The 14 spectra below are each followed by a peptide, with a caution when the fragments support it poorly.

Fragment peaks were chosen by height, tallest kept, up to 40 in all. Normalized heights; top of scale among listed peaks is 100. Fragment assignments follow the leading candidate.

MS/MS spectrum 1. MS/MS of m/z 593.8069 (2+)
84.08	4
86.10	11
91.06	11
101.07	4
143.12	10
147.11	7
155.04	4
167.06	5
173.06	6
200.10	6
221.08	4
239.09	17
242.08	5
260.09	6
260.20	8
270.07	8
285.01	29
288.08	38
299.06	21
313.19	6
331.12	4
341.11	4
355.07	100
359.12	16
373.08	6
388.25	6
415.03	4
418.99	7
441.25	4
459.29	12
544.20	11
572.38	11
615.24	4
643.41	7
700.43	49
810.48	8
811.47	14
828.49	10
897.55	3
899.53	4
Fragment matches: y(1) = 147.11, y(2) = 260.20, y(3) = 388.25, y(4) = 459.29, y(5) = 572.38, y(6) = 643.41, y(7) = 700.43, y(8) = 828.49, y(9) = 899.53, b(2) = 173.06, b(3) = 288.08, b(4) = 359.12, b(6) = 544.20, b(7) = 615.24, y(8)-NH3 = 811.47, b(2)-H2O = 155.04, b(3)-H2O = 270.07, b(4)-H2O = 341.11, a(3) = 260.09, a(4) = 331.12, internal AQ = 200.10, internal LAQ = 313.19, immonium K-NH3 = 84.08, immonium L/I = 86.10, immonium Q = 101.07
First choice: (fo)-SGDAQGALAQLK, probability 0.75; S(fo)GDAQGALAQLK, probability 0.15
Same sequence; the site is what is uncertain.
Source protein: Tetratricopeptide repeat-containing protein (SAMN05444388_105333, A0A1M5PDG3)

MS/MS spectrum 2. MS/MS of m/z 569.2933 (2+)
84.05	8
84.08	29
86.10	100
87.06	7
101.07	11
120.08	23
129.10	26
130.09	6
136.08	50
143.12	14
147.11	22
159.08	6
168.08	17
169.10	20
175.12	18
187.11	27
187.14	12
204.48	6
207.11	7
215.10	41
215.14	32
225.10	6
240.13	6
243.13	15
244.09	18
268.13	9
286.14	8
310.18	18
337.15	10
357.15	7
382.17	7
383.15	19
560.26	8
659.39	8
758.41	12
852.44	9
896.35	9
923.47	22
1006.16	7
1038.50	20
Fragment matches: y(1) = 147.11, y(2) = 310.18, y(8) = 923.47, y(9) = 1038.50, b(2) = 215.10, b(3) = 286.14, y(1)-H2O = 129.10, y(1)-NH3 = 130.09, b(3)-H2O = 268.13, b(4)-H2O = 382.17, b(4)-NH3 = 383.15, a(2) = 187.11, internal IT-CO = 187.14, internal IT = 215.14, immonium K-NH3 = 84.08, immonium L/I = 86.10, immonium N = 87.06, immonium Y = 136.08
First choice: VDANS(fo)ITVYK, probability 0.55; VDANSIT(fo)VYK, probability 0.30
Same sequence; the site is what is uncertain.
Source protein: 6-phosphogluconolactonase (SAMN05444388_105195, A0A1M5P155)

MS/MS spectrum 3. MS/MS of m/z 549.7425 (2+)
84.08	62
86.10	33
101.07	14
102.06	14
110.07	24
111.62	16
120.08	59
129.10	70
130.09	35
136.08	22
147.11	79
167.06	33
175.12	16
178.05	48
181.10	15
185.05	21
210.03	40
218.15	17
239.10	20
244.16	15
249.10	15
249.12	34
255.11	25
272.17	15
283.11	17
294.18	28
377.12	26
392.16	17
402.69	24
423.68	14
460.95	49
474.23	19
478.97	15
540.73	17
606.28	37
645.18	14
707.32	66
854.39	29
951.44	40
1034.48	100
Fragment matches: y(1) = 147.11, y(2) = 218.15, y(5) = 606.28, y(6) = 707.32, y(7) = 854.39, y(8) = 951.44, b(3) = 392.16, y(1)-H2O = 129.10, y(1)-NH3 = 130.09, b(2)-CH4SO = 181.10, precursor-H2O++ = 540.73, immonium K-NH3 = 84.08, immonium F = 120.08
First choice: M(ox)PFTSDE(cam)AK, probability 0.40; M(ox)PFTSD(cam)EAK, probability 0.35
Same sequence; the site is what is uncertain.

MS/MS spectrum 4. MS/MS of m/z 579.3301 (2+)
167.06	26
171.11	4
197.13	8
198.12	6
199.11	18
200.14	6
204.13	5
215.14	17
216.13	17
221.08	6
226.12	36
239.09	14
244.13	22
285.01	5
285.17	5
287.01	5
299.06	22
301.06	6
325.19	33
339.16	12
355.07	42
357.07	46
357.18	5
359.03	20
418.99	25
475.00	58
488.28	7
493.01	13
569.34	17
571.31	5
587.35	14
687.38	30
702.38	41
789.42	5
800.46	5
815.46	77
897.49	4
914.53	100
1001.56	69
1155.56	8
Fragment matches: y(4) = 488.28, y(5) = 587.35, y(6) = 702.38, y(7) = 815.46, y(8) = 914.53, y(9) = 1001.56, b(2) = 244.13, b(5) = 571.31, b(2)-H2O = 226.12, b(3)-H2O = 325.19, a(2) = 216.13
First choice: (cam)-VSVIDVNNIK, probability 0.85
PTMs: carbamidomethylation on the N-terminus
Share of listed intensity explained: 49%
Source protein: Ppx/GppA phosphatase family protein (SAMN05444388_10119, A0A1M5FMY7)

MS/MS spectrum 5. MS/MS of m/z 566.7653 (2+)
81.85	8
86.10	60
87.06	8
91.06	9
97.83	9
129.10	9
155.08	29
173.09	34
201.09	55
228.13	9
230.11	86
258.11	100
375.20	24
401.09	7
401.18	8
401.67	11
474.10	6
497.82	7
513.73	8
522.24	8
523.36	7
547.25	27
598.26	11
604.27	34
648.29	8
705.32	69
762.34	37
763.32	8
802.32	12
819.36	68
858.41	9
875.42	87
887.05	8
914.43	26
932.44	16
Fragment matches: y(5) = 375.20, y(6) = 547.25, y(7) = 604.27, y(8) = 705.32, y(9) = 819.36, y(10) = 932.44, b(2) = 201.09, y(1)-H2O = 129.10, y(9)-NH3 = 802.32, y(9)-H2O++ = 401.18, y(9)-NH3++ = 401.67, y(10)-H2O = 914.43, y(11)-H2O++ = 522.24, a(2) = 173.09, internal LN = 228.13, immonium L/I = 86.10, immonium N = 87.06
First choice: AELNTGD(cam)GGGGK, probability 0.75

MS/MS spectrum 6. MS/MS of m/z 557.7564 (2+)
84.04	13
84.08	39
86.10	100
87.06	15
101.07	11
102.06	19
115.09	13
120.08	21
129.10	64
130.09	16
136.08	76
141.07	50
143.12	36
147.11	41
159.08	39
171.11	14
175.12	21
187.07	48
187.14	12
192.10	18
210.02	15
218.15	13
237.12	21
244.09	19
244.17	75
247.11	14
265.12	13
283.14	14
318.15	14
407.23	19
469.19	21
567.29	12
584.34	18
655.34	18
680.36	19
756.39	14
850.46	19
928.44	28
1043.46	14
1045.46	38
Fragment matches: y(1) = 147.11, y(2) = 244.17, y(3) = 407.23, y(5) = 655.34, y(6) = 756.39, y(8) = 928.44, b(2) = 187.07, b(3) = 244.09, y(1)-H2O = 129.10, y(1)-NH3 = 130.09, a(2) = 159.08, immonium K-NH3 = 84.08, immonium F = 120.08, immonium Y = 136.08
First choice: ADGS(fo)TFTYPK, probability 0.90
PTMs: formylation on S4
Share of listed intensity explained: 48%
Source protein: Copper-binding protein MbnP-like domain-containing protein (SAMN05444388_102587, A0A1M5JL08)

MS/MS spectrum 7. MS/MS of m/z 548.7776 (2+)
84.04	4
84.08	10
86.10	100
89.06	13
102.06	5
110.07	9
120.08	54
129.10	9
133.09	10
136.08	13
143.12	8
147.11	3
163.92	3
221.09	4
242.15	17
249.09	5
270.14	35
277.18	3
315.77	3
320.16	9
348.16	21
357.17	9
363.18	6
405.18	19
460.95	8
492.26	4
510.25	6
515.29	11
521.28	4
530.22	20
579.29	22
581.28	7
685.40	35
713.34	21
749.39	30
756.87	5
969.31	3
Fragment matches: y(4) = 492.26, y(5) = 579.29, y(7) = 749.39, b(2) = 249.09, b(3) = 348.16, b(4) = 405.18, y(5)-CH4SO = 515.29, y(7)-CH4SO = 685.40, a(2) = 221.09, a(3) = 320.16, immonium L/I = 86.10, immonium Y = 136.08
First choice: (fo)-GYVGISIM(ox)GR, probability 0.45; (fo)-GYVGISLM(ox)GR, probability 0.45
These differ only by I and L, which have the same mass.

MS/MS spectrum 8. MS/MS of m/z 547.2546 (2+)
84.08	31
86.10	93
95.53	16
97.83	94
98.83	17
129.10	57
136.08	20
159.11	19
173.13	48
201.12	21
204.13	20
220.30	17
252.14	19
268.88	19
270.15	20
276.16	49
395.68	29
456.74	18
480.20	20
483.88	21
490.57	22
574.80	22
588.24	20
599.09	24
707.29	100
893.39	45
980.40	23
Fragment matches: y(2) = 276.16, y(6) = 707.29, y(8) = 893.39, b(2) = 201.12, y(1)-H2O = 129.10, b(3)-H2O = 270.15, a(2) = 173.13, immonium K-NH3 = 84.08, immonium L/I = 86.10
First choice: LSSVSN(deam)NDEK, probability 0.40; LSSVSNN(deam)DEK, probability 0.40
Same sequence; the site is what is uncertain.

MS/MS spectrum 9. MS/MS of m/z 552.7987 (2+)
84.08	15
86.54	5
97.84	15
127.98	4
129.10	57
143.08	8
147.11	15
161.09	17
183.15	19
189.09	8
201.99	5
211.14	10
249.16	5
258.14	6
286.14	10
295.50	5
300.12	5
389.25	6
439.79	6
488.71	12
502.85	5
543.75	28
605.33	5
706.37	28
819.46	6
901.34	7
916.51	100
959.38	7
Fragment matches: y(1) = 147.11, y(3) = 389.25, y(5) = 605.33, y(6) = 706.37, y(7) = 819.46, y(8) = 916.51, b(2) = 189.09, b(3) = 286.14, y(1)-H2O = 129.10, a(2) = 161.09, a(3) = 258.14, internal PI-CO = 183.15, internal PI = 211.14, immonium K-NH3 = 84.08
First choice: STPITTDGK(cam)K, probability 0.45; STPITTD(cam)GKK, probability 0.25
Same sequence; the site is what is uncertain.

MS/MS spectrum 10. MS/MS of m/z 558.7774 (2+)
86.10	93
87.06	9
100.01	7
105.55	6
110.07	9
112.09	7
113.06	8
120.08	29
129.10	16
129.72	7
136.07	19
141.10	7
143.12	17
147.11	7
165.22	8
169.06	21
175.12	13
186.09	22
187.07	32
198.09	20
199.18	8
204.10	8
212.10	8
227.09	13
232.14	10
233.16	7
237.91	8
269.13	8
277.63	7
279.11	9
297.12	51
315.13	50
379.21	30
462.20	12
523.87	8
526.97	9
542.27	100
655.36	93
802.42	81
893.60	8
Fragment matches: y(1) = 175.12, y(2) = 232.14, y(3) = 379.21, y(4) = 542.27, y(5) = 655.36, y(6) = 802.42, b(2) = 187.07, b(3) = 315.13, b(4) = 462.20, b(2)-H2O = 169.06, b(3)-H2O = 297.12, immonium L/I = 86.10, immonium R-NH3 = 112.09, immonium F = 120.08, immonium Y = 136.07
First choice: (fo)-ASQFIYFGR, probability 0.85
PTMs: formylation on the N-terminus
Share of listed intensity explained: 72%
Source protein: Uncharacterized protein (SAMN05444388_11023, A0A1M5SJM9)

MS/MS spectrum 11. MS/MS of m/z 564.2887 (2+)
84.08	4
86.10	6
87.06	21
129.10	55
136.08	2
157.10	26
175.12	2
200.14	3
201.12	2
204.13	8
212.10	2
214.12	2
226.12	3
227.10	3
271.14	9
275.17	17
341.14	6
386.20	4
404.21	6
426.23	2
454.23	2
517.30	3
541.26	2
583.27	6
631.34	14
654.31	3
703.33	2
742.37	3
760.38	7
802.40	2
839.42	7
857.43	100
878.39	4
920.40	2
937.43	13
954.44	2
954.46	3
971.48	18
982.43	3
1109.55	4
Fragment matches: no ion series assigned
First choice: unidentified

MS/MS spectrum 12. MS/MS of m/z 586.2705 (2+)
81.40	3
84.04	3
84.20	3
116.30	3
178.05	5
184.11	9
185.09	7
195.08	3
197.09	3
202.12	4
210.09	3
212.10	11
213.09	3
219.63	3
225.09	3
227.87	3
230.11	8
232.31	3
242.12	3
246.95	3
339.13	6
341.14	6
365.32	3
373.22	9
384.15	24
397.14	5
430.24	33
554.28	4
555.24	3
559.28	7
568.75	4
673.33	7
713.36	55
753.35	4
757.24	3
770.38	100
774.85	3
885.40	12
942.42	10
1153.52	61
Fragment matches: y(3) = 373.22, y(4) = 559.28, y(5) = 673.33, y(6) = 770.38, y(7) = 885.40, y(8) = 942.42, b(2) = 230.11, y(6)-NH3 = 753.35, b(2)-H2O = 212.10, b(2)-NH3 = 213.09, b(4)-H2O = 384.15, a(2) = 202.12, immonium Q-NH3 = 84.04
First choice: QTGDPNE(cam)PTR, probability 0.65

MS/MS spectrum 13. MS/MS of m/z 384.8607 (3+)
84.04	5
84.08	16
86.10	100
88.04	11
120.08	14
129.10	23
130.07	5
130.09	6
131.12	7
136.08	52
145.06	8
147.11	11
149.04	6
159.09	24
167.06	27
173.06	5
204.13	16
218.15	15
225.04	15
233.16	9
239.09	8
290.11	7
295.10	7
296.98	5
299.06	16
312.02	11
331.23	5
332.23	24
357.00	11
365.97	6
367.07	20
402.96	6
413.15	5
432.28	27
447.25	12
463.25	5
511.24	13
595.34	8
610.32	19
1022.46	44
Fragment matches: y(1) = 147.11, y(2) = 332.23, y(3) = 447.25, y(4) = 610.32, y(1)-H2O = 129.10, y(1)-NH3 = 130.09, y(7)-NH3 = 1022.46, y(7)-H2O++ = 511.24, immonium Q-NH3 = 84.04, immonium K-NH3 = 84.08, immonium L/I = 86.10, immonium D = 88.04, immonium Y = 136.08, immonium W = 159.09
First choice: IQDWYDK(cam)K, probability 0.70; IQDWYD(cam)KK, probability 0.05
Same sequence; the site is what is uncertain.

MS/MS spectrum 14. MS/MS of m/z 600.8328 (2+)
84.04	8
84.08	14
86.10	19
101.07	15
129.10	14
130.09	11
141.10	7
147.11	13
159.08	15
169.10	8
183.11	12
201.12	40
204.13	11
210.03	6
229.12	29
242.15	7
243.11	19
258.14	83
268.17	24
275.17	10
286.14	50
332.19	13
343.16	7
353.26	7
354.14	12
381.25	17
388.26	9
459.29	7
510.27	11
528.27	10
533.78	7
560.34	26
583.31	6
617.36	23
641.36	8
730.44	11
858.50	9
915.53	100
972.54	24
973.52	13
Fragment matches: no ion series assigned
First choice: no peptide assigned

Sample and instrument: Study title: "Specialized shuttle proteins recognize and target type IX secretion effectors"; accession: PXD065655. The sample is from Flavobacterium johnsoniae. Enzyme used for proteolysis: trypsin. The instrument in this experiment was Q Exactive Plus. Multiply charged fragments may be listed at their singly charged m/z, since the data were charge-deconvoluted.